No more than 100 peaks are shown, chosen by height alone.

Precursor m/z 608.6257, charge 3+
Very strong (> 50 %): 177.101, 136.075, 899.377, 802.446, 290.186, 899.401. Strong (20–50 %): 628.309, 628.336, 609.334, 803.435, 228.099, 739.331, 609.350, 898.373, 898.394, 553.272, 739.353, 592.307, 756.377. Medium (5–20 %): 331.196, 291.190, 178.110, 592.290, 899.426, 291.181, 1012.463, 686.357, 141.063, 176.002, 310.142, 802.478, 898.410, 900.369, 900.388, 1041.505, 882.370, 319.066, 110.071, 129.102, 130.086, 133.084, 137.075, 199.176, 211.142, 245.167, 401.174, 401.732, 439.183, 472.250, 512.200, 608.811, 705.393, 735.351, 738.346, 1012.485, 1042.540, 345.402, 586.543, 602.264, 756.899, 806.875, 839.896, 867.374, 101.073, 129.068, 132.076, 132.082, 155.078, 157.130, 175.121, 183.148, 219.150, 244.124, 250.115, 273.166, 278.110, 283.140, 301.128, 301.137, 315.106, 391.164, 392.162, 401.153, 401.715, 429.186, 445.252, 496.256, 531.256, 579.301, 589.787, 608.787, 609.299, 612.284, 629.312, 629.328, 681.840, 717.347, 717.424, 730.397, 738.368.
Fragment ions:
175.12	y_1
531.26	y_5
628.31	y_6
756.38	y_7
1041.51	y_9
589.79	y_10^2
681.84	y_12^2
717.35	y_13^2
228.10	b_2
391.16	b_3
392.16	b_7^2
739.35	y_7-NH3
101.07	imm. Q
110.07	imm. H
136.08	imm. Y
629.31	y_6 13C
Top hit: (ac)-ANYAPSHWVQPGQGNR [fairly confident, 85%]
Formula: C80H114N26O24 | Monoisotopic mass: 1822.8499 Da | Precursor error: +2.9 ppm | Share of listed intensity explained: 19% | Bond coverage: 9 of 15 | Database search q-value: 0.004 | Neutral mass: 1822.855 Da | Residues whose order the peaks leave open: A1-N2, P5-S6, W8-V9, G12-N15

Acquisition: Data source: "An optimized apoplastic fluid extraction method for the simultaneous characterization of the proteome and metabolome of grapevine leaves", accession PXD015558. The sample is from Vitis vinifera. The study optimises a vacuum-infiltration-centrifugation method to extract apoplastic fluid from grapevine leaves for simultaneous proteome and metabolome profiling. Two cultivars, Trincadeira and Regent, were sampled from clonal plants. Proteins were fractionated by 1D gel and digested in-gel. Experimental condition: material: leaf apoplastic fluid; extract: apoplastic proteins, methanol/ammonium acetate precipitated, in-gel trypsin digest. The peptides come from proteins digested with trypsin. The measurements were made on TripleTOF 6600.